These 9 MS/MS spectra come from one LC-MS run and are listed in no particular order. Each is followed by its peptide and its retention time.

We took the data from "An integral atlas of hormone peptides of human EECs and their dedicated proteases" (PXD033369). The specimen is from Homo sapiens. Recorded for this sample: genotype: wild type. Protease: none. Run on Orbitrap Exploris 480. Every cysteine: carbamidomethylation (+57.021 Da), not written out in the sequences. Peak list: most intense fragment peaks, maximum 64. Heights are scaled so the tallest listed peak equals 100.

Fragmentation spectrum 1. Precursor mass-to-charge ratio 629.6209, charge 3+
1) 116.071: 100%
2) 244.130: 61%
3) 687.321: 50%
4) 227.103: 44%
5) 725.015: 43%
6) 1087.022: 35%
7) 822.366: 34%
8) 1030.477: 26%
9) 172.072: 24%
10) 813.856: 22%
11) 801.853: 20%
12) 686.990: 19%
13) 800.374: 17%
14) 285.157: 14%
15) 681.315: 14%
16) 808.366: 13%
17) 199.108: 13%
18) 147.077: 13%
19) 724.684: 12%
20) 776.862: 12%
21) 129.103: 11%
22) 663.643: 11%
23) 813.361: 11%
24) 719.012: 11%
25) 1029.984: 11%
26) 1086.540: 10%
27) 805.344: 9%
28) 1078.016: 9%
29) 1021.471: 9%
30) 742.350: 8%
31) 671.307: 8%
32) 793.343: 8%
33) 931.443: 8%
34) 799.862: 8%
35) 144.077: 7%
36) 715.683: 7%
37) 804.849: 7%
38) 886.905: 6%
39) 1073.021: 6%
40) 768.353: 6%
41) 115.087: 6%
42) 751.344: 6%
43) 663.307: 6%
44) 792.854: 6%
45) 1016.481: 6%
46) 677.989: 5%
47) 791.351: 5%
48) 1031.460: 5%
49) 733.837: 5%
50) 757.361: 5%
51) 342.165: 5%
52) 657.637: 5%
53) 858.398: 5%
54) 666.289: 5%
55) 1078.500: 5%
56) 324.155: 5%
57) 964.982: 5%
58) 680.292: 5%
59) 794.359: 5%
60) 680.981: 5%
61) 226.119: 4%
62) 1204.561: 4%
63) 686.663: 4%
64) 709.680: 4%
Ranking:
  NGITCHCINGRLSCPQ, 99%
Fragment ions: 244.130 [y2], 227.103 [y2-17], 822.366 [b14^2], 172.072 [b2], 813.856 [b14-17^2], 801.853 [y13^2], 800.374 [y7-17], 285.157 [b3], 147.077 [y1], 813.361 [b14-18^2], 742.350 [b13^2], 671.307 [y11^2], 793.343 [y13-17^2], 931.443 [y8], 144.077 [a2], 886.905 [y15^2], 792.854 [y13-18^2], 733.837 [b13-17^2], 858.398 [y14^2], 226.119 [y2-18], 1204.561 [y10]
tR = 28.9 min

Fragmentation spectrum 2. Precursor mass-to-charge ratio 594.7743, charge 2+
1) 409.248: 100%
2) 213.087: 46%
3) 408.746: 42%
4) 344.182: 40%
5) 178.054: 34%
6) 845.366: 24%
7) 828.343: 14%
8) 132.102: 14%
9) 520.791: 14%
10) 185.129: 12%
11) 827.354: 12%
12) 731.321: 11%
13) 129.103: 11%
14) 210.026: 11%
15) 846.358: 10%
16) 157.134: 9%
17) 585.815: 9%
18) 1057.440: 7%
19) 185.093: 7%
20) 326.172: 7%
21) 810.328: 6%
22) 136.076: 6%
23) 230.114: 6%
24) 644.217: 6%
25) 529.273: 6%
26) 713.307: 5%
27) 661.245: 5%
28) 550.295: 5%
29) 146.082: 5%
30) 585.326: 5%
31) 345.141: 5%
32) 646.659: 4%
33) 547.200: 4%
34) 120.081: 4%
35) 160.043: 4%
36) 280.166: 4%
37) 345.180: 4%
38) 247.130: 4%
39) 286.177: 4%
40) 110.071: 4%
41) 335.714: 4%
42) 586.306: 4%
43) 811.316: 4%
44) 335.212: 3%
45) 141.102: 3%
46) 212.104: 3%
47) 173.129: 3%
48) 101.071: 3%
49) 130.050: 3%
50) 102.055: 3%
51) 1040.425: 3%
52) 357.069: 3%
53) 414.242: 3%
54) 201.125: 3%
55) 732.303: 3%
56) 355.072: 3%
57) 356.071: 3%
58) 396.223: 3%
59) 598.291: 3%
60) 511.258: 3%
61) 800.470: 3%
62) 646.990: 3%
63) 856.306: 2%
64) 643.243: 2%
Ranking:
  LATQDSDNPDL, 99%
Fragment ions: 344.182 [y3], 845.366 [b8], 828.343 [b8-17], 132.102 [y1], 185.129 [b2], 827.354 [b8-18], 731.321 [b7], 157.134 [a2], 1057.440 [b10], 326.172 [y3-18], 713.307 [b7-18], 345.141 [internal TQD], 247.130 [y2], 286.177 [b3], 101.071 [Imm-Q], 1040.425 [b10-17], 396.223 [b4-18], 598.291 [b6-18], 511.258 [b5-18]
tR = 30.5 min

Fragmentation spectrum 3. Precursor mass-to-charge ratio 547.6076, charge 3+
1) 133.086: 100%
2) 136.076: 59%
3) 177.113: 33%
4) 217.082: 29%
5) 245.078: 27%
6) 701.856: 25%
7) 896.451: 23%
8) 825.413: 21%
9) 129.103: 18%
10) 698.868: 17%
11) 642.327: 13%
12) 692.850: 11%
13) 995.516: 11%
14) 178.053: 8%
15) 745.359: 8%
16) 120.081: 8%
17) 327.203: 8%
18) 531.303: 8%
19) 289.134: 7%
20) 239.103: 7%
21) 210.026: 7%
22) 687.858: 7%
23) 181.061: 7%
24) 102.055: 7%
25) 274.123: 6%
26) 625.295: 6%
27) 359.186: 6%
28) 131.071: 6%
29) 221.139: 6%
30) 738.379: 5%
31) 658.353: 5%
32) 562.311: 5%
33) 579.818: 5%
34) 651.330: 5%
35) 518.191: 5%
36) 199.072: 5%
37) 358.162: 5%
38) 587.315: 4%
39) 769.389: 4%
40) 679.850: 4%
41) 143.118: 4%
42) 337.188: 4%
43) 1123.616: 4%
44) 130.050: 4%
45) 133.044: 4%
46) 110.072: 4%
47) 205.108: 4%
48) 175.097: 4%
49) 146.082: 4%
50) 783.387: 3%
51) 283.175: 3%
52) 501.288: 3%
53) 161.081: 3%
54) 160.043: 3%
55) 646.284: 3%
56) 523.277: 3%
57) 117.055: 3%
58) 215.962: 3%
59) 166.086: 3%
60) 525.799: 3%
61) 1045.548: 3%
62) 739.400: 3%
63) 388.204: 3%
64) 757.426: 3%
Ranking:
  DELCKVASLRETYG, 99%
Fragment ions: 136.076 [Imm-Y], 217.082 [a2], 245.078 [b2], 701.856 [b12^2], 896.451 [y8], 825.413 [y7], 698.868 [y12^2], 642.327 [y11^2], 692.850 [b12-18^2], 995.516 [y9], 745.359 [b6], 289.134 [internal CK], 239.103 [y2], 102.055 [Imm-E], 274.123 [internal LC], 625.295 [y5], 738.379 [y6], 562.311 [y10^2], 651.330 [b11^2], 518.191 [b4], 358.162 [b3], 1123.616 [y10], 133.044 [Imm-C(cam)], 783.387 [b13^2], 501.288 [internal LCKV], 646.284 [b5], 388.204 [internal CKV]
tR = 46.5 min

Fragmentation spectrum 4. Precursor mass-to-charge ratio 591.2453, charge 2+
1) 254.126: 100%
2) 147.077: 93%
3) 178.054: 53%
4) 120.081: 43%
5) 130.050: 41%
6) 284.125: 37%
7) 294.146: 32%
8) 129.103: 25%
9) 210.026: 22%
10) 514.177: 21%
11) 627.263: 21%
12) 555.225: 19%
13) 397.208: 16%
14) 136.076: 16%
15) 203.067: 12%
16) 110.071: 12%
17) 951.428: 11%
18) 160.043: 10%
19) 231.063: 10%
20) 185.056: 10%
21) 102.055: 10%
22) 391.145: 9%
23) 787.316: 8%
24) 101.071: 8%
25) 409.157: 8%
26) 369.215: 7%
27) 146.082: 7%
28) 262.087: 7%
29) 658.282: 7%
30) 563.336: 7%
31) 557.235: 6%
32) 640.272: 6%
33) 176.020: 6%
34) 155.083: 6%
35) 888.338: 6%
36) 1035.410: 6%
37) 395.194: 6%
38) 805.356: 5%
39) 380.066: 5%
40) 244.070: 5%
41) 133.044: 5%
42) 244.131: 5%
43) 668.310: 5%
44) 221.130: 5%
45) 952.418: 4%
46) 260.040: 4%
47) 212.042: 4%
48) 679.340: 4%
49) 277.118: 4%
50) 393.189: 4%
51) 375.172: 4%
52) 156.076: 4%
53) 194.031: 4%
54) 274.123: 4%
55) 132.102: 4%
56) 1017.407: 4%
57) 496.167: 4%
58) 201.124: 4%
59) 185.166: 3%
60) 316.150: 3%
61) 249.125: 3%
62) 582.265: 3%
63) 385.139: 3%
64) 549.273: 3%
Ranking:
  DDPGEICTFQ, 99%
Fragment ions: 147.077 [y1], 120.081 [Imm-F], 130.050 [y1-17], 284.125 [internal PGE], 294.146 [y2], 514.177 [b5], 627.263 [b6], 555.225 [y4], 397.208 [internal PGEI], 203.067 [a2], 951.428 [y8], 231.063 [b2], 102.055 [Imm-E], 391.145 [internal CTF-18], 101.071 [Imm-Q], 409.157 [internal CTF], 262.087 [internal CT], 155.083 [internal PG], 888.338 [b8], 1035.410 [b9], 395.194 [y3], 133.044 [Imm-C(cam)], 668.310 [y5], 221.130 [internal TF-28], 277.118 [y2-17], 375.172 [internal ICT], 274.123 [internal IC], 1017.407 [b9-18], 496.167 [b5-18], 249.125 [internal TF], 385.139 [b4]
tR = 42.0 min

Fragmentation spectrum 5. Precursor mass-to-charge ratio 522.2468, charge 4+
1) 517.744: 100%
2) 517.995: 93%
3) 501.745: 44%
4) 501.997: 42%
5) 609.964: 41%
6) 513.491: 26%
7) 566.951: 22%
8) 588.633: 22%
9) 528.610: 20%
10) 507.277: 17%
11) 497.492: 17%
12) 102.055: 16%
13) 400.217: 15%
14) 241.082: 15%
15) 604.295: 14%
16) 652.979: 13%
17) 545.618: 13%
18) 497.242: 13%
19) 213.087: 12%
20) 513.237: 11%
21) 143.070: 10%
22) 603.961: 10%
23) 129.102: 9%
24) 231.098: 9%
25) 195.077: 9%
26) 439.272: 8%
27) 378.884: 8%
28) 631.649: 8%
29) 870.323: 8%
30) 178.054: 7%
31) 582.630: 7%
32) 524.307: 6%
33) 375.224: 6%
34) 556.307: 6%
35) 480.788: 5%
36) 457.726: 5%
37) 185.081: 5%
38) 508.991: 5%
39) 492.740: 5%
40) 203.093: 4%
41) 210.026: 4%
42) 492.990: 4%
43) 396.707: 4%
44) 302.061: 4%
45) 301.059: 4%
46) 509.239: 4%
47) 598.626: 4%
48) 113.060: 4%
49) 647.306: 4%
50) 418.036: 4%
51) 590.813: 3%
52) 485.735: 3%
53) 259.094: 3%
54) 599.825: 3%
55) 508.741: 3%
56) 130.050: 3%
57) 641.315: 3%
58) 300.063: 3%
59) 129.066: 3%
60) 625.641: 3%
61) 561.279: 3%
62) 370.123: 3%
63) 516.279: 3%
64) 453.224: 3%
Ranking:
  EEEDNRDSSM(ox)KLSFRAR, 99%
Fragment ions: 517.744 [p-18^4], 517.995 [p-17^4], 609.964 [y15^3], 566.951 [y14^3], 528.610 [y13^3], 102.055 [a1], 400.217 [y10^3], 241.082 [b2-18], 652.979 [y16^3], 231.098 [a2], 439.272 [y7^2], 870.323 [b7-18], 524.307 [y9-64^2], 375.224 [y6^2], 556.307 [y9^2], 457.726 [y15^4], 590.813 [y10-18^2], 259.094 [b2], 599.825 [y10^2], 370.123 [b3-18]
tR = 18.8 min

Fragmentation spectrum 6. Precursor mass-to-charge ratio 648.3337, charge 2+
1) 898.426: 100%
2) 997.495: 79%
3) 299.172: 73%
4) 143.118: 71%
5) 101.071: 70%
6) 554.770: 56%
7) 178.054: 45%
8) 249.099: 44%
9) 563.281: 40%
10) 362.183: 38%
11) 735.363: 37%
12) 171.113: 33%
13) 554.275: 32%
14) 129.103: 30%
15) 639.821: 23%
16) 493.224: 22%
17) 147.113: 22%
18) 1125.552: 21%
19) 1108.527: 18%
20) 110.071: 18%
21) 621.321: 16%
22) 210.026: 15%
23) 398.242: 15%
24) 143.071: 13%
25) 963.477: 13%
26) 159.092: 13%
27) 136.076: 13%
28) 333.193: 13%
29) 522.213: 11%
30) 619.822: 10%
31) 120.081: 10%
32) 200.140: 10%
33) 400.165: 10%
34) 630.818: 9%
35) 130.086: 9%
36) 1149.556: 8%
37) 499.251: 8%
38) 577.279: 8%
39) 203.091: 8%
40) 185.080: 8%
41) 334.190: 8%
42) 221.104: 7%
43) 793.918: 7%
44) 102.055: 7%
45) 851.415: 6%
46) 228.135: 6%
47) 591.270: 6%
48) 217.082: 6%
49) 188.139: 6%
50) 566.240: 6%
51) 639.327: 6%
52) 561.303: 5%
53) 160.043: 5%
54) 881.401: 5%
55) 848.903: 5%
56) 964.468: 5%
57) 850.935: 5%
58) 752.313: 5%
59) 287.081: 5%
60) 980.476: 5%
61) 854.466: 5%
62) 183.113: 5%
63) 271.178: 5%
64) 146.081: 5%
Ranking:
  GLQVYNKCWK, 99%
Fragment ions: 898.426 [y6], 997.495 [y7], 299.172 [b3], 143.118 [a2], 101.071 [Imm-Q], 554.770 [y8-17^2], 563.281 [y8^2], 735.363 [y5], 171.113 [b2], 129.103 [y1-18], 639.821 [p-17^2], 493.224 [y3], 147.113 [y1], 1125.552 [y8], 1108.527 [y8-17], 621.321 [y4], 398.242 [b4], 963.477 [b8], 159.092 [Imm-W], 136.076 [Imm-Y], 333.193 [y2], 619.822 [y9^2], 200.140 [internal QV-28], 130.086 [y1-17], 1149.556 [b9], 499.251 [y7^2], 228.135 [internal QV], 566.240 [internal YNKC], 639.327 [p-18^2], 561.303 [b5], 881.401 [y6-17], 980.476 [y7-17], 271.178 [a3]
tR = 37.6 min

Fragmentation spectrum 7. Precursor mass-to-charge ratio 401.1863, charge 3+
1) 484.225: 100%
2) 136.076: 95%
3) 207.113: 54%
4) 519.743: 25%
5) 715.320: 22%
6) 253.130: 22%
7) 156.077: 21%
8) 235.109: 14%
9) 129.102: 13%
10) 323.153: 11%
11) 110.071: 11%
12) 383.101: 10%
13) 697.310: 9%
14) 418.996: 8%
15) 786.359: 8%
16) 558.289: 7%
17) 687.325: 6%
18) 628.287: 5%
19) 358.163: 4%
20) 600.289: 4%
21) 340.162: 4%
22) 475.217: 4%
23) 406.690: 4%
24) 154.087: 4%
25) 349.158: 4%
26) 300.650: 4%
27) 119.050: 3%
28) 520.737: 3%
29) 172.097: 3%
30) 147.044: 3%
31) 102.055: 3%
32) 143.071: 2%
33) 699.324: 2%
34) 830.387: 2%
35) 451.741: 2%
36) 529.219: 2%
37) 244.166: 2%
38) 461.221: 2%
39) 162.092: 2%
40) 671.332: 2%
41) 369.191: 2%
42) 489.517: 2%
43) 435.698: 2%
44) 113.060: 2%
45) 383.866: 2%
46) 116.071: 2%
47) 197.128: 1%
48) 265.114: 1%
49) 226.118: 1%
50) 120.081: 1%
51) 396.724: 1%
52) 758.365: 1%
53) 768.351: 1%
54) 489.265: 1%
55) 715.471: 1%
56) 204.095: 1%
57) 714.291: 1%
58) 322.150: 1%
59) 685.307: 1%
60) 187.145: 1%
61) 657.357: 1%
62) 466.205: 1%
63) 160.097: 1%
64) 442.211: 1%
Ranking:
  YAPRDCVSPH, 99%
Fragment ions: 484.225 [y8^2], 136.076 [Imm-Y], 207.113 [a2], 519.743 [y9^2], 715.320 [internal PRDCVS], 253.130 [y2], 156.077 [y1], 235.109 [b2], 323.153 [y8^3], 110.071 [Imm-H], 628.287 [internal PRDCV], 340.162 [y3], 475.217 [b8^2], 529.219 [internal PRDC], 369.191 [internal PRD], 435.698 [y7^2], 714.291 [y6], 322.150 [y3-18], 466.205 [b8-18^2]
tR = 14.7 min

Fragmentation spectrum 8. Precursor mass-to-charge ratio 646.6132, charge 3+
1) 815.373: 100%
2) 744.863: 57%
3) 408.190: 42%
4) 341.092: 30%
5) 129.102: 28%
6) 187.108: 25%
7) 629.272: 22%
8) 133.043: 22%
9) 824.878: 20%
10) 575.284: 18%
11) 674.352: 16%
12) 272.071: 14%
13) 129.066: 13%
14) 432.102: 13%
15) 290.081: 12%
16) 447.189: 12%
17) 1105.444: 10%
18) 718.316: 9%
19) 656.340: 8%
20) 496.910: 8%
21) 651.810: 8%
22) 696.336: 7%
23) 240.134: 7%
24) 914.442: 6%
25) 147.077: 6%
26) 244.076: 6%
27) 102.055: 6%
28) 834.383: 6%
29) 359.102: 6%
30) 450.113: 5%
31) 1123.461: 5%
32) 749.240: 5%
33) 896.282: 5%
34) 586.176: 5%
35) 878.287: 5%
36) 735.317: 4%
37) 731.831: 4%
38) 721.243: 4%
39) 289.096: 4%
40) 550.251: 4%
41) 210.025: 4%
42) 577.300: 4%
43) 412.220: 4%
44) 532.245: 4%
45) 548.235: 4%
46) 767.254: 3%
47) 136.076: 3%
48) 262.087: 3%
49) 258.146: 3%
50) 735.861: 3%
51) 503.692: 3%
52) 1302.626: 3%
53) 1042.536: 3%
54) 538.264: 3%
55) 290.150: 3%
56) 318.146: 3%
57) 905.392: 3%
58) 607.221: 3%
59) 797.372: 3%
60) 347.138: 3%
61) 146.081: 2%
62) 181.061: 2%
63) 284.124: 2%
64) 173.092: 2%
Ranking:
  ECCPGYEKVPGEKGCPA, 99%
Fragment ions: 815.373 [y8], 744.863 [y14^2], 408.190 [y8^2], 187.108 [y2], 629.272 [internal PGEKGC], 133.043 [Imm-C(cam)], 824.878 [y15^2], 575.284 [internal PGYEK], 674.352 [internal PGYEKV], 272.071 [b2-18], 432.102 [b3-18], 290.081 [b2], 447.189 [internal PGYE], 1105.444 [b9-18], 718.316 [y7], 496.910 [y14^3], 696.336 [y13^2], 240.134 [internal EK-18], 914.442 [y9], 102.055 [a1], 450.113 [b3], 1123.461 [b9], 749.240 [b6-18], 586.176 [b5-18], 878.287 [b7-18], 550.251 [y15^3], 412.220 [internal PGEK], 767.254 [b6], 136.076 [Imm-Y], 262.087 [a2], 258.146 [internal EK], 735.861 [y14-18^2], 503.692 [b8-18^2], 1042.536 [y10], 318.146 [internal PGY], 347.138 [y3], 284.124 [internal PGE]
tR = 22.3 min

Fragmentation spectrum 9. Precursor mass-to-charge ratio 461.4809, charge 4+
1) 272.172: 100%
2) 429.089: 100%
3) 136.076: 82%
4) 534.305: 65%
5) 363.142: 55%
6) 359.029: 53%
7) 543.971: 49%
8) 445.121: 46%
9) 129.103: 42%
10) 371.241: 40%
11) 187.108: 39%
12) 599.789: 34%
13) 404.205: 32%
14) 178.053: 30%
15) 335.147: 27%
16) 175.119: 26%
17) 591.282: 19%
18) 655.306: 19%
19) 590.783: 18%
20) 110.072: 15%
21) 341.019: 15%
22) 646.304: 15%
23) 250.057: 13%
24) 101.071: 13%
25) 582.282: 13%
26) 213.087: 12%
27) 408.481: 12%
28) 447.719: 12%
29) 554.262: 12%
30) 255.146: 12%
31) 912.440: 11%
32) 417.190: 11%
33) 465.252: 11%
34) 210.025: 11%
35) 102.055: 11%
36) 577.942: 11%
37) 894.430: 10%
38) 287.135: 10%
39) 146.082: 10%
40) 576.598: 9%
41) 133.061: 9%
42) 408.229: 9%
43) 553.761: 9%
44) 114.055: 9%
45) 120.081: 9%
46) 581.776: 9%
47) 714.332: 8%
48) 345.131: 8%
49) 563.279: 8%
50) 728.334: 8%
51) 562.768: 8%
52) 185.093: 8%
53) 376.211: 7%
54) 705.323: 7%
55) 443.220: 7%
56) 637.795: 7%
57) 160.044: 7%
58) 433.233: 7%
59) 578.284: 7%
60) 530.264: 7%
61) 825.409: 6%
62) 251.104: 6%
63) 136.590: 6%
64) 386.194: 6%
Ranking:
  ETTDKHLSPDGQYVPR, 99%
Fragment ions: 272.172 [y2], 136.076 [Imm-Y], 534.305 [y4], 371.241 [y3], 404.205 [b7-18^2], 175.119 [y1], 591.282 [b11^2], 655.306 [b12^2], 110.072 [Imm-H], 646.304 [b12-18^2], 101.071 [Imm-Q], 213.087 [b2-18], 447.719 [b8-18^2], 554.262 [b10-18^2+i], 255.146 [y2-17], 912.440 [b8], 102.055 [a1], 894.430 [b8-18], 553.761 [b10-18^2], 562.768 [b10^2], 185.093 [internal SP], 825.409 [b7], 136.590 [y2^2]
tR = 23.8 min